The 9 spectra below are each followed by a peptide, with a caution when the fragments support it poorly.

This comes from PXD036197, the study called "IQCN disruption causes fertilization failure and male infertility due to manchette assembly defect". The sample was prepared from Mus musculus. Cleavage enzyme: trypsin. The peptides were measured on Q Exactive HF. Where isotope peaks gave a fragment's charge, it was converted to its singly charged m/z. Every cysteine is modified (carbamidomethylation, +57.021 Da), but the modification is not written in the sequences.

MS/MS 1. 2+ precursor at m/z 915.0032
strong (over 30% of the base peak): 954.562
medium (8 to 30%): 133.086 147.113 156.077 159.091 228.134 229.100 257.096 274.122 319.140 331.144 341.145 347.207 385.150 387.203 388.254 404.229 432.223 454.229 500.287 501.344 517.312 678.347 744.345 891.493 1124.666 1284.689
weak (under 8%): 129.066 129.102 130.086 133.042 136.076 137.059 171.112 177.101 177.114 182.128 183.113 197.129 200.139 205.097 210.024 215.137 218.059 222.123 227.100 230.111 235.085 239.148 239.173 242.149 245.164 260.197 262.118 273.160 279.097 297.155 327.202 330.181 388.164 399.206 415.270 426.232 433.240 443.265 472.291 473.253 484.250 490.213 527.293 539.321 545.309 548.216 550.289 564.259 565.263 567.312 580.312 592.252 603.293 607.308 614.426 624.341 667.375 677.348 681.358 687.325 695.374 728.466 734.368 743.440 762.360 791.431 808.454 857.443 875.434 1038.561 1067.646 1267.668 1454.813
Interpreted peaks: {"147.113": "y1+", "260.197": "y2+", "388.254": "y4+", "501.344": "y5+", "614.426": "y6+", "728.466": "y7+", "954.562": "y9+", "1067.646": "y10+", "1124.666": "y11+", "1284.689": "y12+", "1454.813": "y14+", "171.112": "b2+", "228.134": "b3+", "432.223": "b5+", "545.309": "b6+", "762.360": "b8+", "129.102": "y1-H2O+", "130.086": "y1-NH3+", "1267.668": "y12-NH3+", "527.293": "b6-H2O+", "687.325": "b7-H2O+", "744.345": "b8-H2O+", "857.443": "b9-H2O+", "200.139": "a3+", "404.229": "a5+", "517.312": "a6+", "734.368": "a8+", "242.149": "internal-IGA", "262.118": "internal-GGF", "319.140": "internal-GGFG", "331.144": "internal-GLC", "341.145": "internal-PEN", "388.164": "internal-GLCG", "454.229": "internal-IPEN", "567.312": "internal-PENLI", "133.042": "imm(C(cam))"}
Suggested sequence: LGGFGLCGIPENLIGALK - 99%
Explained intensity: 52%
Backbone bonds with an ion: 14 of 17
Peptide ends: one end was not made by the enzyme
Residues whose order the peaks leave open: L1-G2, P10-E11, G15-A16

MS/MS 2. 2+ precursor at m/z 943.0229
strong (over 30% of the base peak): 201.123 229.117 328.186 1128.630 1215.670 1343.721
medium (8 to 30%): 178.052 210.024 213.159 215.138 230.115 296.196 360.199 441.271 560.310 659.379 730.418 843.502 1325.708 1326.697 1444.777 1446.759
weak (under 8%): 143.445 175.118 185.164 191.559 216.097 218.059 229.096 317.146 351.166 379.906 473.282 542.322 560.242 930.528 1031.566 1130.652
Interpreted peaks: {"175.118": "y1+", "360.199": "y3+", "473.282": "y4+", "560.310": "y5+", "659.379": "y6+", "730.418": "y7+", "843.502": "y8+", "930.528": "y9+", "1031.566": "y10+", "1128.630": "y11+", "1215.670": "y12+", "1343.721": "y13+", "1444.777": "y14+", "229.117": "b2+", "328.186": "b3+", "441.271": "b4+", "542.322": "b5+", "1325.708": "b13+", "1326.697": "y13-NH3+", "201.123": "a2+", "185.164": "internal-IV-CO", "213.159": "internal-IV", "215.138": "internal-LT", "216.097": "internal-QS", "230.115": "internal-TQ", "317.146": "internal-TQS"}
Suggested sequence: DIVLTQSPTSLAVSLGQR - 75%; alternatively something unlisted - 25%

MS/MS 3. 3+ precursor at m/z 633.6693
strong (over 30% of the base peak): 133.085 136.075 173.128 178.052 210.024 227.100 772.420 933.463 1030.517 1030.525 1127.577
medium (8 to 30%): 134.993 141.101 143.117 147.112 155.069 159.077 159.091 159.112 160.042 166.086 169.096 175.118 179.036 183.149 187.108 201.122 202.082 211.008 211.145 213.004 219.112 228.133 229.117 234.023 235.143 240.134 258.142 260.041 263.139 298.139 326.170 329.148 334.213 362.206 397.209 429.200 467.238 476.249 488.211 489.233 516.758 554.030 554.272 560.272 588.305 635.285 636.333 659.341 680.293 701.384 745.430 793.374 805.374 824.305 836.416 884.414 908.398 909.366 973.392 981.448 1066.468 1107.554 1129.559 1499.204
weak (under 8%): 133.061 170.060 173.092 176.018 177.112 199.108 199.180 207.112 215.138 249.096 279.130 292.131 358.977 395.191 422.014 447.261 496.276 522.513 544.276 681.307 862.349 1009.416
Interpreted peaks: {"147.112": "y1+", "636.333": "y5+", "836.416": "y7+", "933.463": "y8+", "467.238": "y8++", "1030.525": "y9+", "1127.577": "y10+", "169.096": "b2+", "298.139": "b3+", "397.209": "b4+", "560.272": "b5+", "659.341": "b6+", "772.420": "b7+", "141.101": "a2+", "326.170": "internal-PQ[+0.9840]V", "362.206": "internal-VYV", "395.191": "internal-PPAE", "489.233": "internal-PQ[+0.9840]VY", "588.305": "internal-PQ[+0.9840]VYV", "701.384": "internal-PQ[+0.9840]VYVL", "136.075": "imm(Y)"}
Suggested sequence: APQ[+0.9840]VYVLPPPAEEMTKK - 99%
Explained intensity: 34%
Backbone bonds with an ion: 11 of 16
Residues whose order the peaks leave open: A1-P2, A11-E12, E13-K16

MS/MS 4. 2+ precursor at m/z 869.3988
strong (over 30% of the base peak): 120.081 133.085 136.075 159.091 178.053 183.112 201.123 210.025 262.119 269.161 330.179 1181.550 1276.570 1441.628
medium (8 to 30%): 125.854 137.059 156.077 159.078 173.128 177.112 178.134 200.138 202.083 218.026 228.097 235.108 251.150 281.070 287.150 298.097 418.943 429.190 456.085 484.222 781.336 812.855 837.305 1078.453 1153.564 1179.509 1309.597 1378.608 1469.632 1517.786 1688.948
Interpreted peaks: {"269.161": "y2+", "429.190": "y3+", "837.305": "y6+", "1078.453": "y8+", "1179.509": "y9+", "1276.570": "y10+", "812.855": "y13++", "201.123": "b2+", "1181.550": "b10+", "1309.597": "b11+", "1469.632": "b12+", "251.150": "y2-H2O+", "183.112": "b2-H2O+", "330.179": "b3-H2O+", "173.128": "a2+", "235.108": "internal-SF", "262.119": "internal-FN", "298.097": "internal-CH", "120.081": "imm(F)"}
Suggested sequence: LSFNPTQLEEQCHI with a sodium ion in place of a proton (+21.982 Da); the site is not settled - 90%
From protein: Beta-lactoglobulin (LGB, P02754)

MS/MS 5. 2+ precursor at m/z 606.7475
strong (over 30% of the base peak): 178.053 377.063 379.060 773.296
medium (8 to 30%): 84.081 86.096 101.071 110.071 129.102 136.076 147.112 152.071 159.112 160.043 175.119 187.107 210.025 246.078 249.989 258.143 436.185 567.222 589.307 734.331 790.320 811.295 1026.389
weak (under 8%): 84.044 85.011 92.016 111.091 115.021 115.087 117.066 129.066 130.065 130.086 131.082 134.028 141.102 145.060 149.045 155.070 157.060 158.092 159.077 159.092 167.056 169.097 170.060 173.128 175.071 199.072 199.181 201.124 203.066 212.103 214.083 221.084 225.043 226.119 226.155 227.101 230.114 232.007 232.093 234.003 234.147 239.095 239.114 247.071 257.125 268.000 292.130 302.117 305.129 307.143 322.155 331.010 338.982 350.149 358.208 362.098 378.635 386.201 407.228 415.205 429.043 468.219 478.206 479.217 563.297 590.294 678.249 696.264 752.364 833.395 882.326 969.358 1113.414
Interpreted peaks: {"147.112": "y1+", "436.185": "y3+", "567.222": "y4+", "696.264": "y5+", "811.295": "y6+", "882.326": "y7+", "969.358": "y8+", "1026.389": "y9+", "1113.414": "y10+", "187.107": "b2+", "129.102": "y1-H2O+", "130.086": "y1-NH3+", "258.143": "y2-H2O+", "678.249": "y5-H2O+", "169.097": "b2-H2O+", "226.119": "b3-H2O+", "159.112": "a2+", "84.044": "imm(E-H2O)", "84.081": "imm(K-NH3)"}
Suggested sequence: VSGSADEMCEK - 99%
Explained intensity: 20%
Backbone bonds with an ion: 9 of 10
From protein: Testis-expressed protein 30 (Tex30, Q3TUU5)
Peptide ends: one end was not made by the enzyme
Residues whose order the peaks leave open: C9-E10

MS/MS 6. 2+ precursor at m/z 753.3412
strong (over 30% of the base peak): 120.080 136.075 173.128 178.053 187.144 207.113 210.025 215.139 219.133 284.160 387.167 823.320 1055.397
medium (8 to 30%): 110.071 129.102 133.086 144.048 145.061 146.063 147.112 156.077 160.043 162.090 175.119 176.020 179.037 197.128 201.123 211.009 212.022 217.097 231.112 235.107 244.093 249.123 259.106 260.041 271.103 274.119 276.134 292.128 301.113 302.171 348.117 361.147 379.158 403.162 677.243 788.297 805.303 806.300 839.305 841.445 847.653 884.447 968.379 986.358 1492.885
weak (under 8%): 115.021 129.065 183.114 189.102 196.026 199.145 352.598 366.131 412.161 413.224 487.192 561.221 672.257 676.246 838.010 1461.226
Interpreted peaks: {"219.133": "y2+", "235.107": "b2+", "292.128": "b3+", "379.158": "b4+", "823.320": "b9+", "201.123": "y2-H2O+", "302.171": "y3-H2O+", "217.097": "b2-H2O+", "274.119": "b3-H2O+", "361.147": "b4-H2O+", "805.303": "b9-H2O+", "806.300": "b9-NH3+", "968.379": "b10-H2O+", "1055.397": "b11-H2O+", "207.113": "a2+", "301.113": "internal-GQD", "348.117": "internal-DYS-H2O", "366.131": "internal-DYS", "120.080": "imm(F)", "136.075": "imm(Y)"}
Suggested sequence: FSGSGSGQDYSLTIS - 90%
Explained intensity: 37%
Backbone bonds with an ion: 5 of 14
Peptide ends: one end was not made by the enzyme
Residues whose order the peaks leave open: F1-S2, G5-D9, Y10-T13, I14-S15

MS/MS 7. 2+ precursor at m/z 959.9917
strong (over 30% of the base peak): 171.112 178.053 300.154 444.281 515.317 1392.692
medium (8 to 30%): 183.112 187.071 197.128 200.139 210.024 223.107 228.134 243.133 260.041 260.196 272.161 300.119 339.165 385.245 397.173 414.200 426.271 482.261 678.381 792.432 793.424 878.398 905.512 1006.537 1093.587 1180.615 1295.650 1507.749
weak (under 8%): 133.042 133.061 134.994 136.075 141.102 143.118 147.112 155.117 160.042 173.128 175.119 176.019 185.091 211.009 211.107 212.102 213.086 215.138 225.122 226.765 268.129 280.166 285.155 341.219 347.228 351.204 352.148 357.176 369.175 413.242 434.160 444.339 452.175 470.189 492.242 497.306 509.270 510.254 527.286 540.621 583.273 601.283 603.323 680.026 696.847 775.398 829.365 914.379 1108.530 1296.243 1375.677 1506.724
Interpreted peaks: {"147.112": "y1+", "260.196": "y2+", "347.228": "y3+", "444.281": "y4+", "515.317": "y5+", "678.381": "y6+", "792.432": "y7+", "905.512": "y8+", "1093.587": "y10+", "1180.615": "y11+", "1295.650": "y12+", "1392.692": "y13+", "696.847": "y13++", "1506.724": "y14+", "171.112": "b2+", "300.154": "b3+", "413.242": "b4+", "527.286": "b5+", "426.271": "y4-H2O+", "497.306": "y5-H2O+", "775.398": "y7-NH3+", "1375.677": "y13-NH3+", "509.270": "b5-H2O+", "510.254": "b5-NH3+", "143.118": "a2+", "272.161": "a3+", "385.245": "a4+", "185.091": "internal-PS", "187.071": "internal-GE", "197.128": "internal-TI-H2O", "200.139": "internal-IN-CO", "212.102": "internal-NP", "213.086": "internal-PD", "215.138": "internal-TI", "225.122": "internal-EI-H2O", "228.134": "internal-IN", "243.133": "internal-EI", "300.119": "internal-PDS", "339.165": "internal-EIN-H2O", "357.176": "internal-EIN", "414.200": "internal-GEIN", "492.242": "internal-TINY", "601.283": "internal-PDSSTI", "136.075": "imm(Y)"}
Suggested sequence: IGEINPDSSTINYAPSLK - 99%
Explained intensity: 71%
Backbone bonds with an ion: 15 of 17
Peptide ends: one end was not made by the enzyme
Residues whose order the peaks leave open: I1-G2, S9-T10

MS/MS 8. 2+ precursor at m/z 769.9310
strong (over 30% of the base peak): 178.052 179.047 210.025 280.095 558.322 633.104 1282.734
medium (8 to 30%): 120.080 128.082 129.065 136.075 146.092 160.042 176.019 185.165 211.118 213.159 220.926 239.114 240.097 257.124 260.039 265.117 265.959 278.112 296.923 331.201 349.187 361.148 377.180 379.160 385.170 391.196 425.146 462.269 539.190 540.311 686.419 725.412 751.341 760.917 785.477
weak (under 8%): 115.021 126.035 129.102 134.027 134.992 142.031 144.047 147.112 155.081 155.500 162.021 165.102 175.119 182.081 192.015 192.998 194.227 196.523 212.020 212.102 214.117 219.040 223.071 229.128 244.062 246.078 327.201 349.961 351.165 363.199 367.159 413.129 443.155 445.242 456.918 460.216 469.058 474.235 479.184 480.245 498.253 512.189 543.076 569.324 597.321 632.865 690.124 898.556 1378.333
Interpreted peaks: {"147.112": "y1+", "558.322": "y6+", "686.419": "y7+", "1282.734": "y13+", "257.124": "b2+", "129.102": "y1-H2O+", "540.311": "y6-H2O+", "632.865": "y13-H2O++", "239.114": "b2-H2O+", "240.097": "b2-NH3+", "229.128": "a2+", "760.917": "prec-H2O++"}
Suggested sequence: QQPGTELVKPGASVK - 85%; alternatively something unlisted - 15%
Explained intensity: 17%
Backbone bonds with an ion: 4 of 14
Peptide ends: one end was not made by the enzyme
Residues whose order the peaks leave open: P3-V8, P10-V14

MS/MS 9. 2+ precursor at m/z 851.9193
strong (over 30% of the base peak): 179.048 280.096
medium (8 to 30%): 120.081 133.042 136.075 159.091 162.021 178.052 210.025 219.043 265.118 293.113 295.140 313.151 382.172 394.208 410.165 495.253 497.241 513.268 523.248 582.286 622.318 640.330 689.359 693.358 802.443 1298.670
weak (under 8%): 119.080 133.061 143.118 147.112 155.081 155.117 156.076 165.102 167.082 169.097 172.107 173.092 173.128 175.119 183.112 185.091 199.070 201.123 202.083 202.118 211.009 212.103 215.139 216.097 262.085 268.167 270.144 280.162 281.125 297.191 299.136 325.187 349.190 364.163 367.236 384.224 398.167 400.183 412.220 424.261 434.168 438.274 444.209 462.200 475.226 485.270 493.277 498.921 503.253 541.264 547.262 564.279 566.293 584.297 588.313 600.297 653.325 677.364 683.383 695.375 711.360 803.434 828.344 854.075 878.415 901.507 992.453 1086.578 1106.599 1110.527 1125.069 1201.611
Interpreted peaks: {"179.048": "y1+", "280.096": "y2+", "992.453": "y9+", "541.264": "b6+", "640.330": "b7+", "711.360": "b8+", "1110.527": "b12+", "262.085": "y2-H2O+", "462.200": "y4-H2O+", "199.070": "b2-H2O+", "410.165": "b5-H2O+", "523.248": "b6-H2O+", "622.318": "b7-H2O+", "693.358": "b8-H2O+", "513.268": "a6+", "212.103": "internal-GPG", "268.167": "internal-PGL", "295.140": "internal-PSQ-H2O", "299.136": "internal-SGPG", "313.151": "internal-PSQ", "325.187": "internal-GPGL", "367.236": "internal-PGLV", "400.183": "internal-PSQS", "438.274": "internal-PGLVA", "600.297": "internal-PSQSLS", "133.042": "imm(C(cam))"}
Suggested sequence: ESGPGLVAPSQSLSITC - 90%
Explained intensity: 43%
Backbone bonds with an ion: 6 of 16
Peptide ends: one end was not made by the enzyme
Residues whose order the peaks leave open: E1-L6, P9-S12, L13-I15